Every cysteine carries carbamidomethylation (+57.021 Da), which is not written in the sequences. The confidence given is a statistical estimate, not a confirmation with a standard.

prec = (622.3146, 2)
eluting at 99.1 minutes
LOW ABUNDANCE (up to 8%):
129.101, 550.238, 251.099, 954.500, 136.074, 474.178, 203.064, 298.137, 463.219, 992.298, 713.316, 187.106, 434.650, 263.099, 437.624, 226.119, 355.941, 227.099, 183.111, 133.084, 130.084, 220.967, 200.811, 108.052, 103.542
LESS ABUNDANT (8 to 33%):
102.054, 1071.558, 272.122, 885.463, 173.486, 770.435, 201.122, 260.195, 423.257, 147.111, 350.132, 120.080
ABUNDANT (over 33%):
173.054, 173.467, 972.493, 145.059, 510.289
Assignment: (+43.01)-EVSDFISYLK, 90%
Calculated monoisotopic mass: 1242.6132 Da
Share of listed intensity explained: 75%
Bond coverage: 8 of 9
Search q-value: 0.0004
Matched peaks:
102.05,imm. E
120.08,imm. F
129.10,y1-H2O
130.08,y1-NH3
136.07,imm. Y
145.06,a1
147.11,y1
173.05,b1
183.11,internal-IS-H2O
187.11,internal-VS
201.12,internal-IS
203.06,internal-SD
251.10,internal-SY
260.20,y2
263.10,internal-DF
272.12,b2
350.13,internal-SDF
423.26,y3
474.18,b4
510.29,y4
770.44,y6
885.46,y7
972.49,y8
1071.56,y9

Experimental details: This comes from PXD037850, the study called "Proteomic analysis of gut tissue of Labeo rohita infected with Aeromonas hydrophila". The sample was prepared from Labeo rohita. The proteins underwent trypsin digestion. The spectra come from Orbitrap Fusion, and fragmentation was by HCD.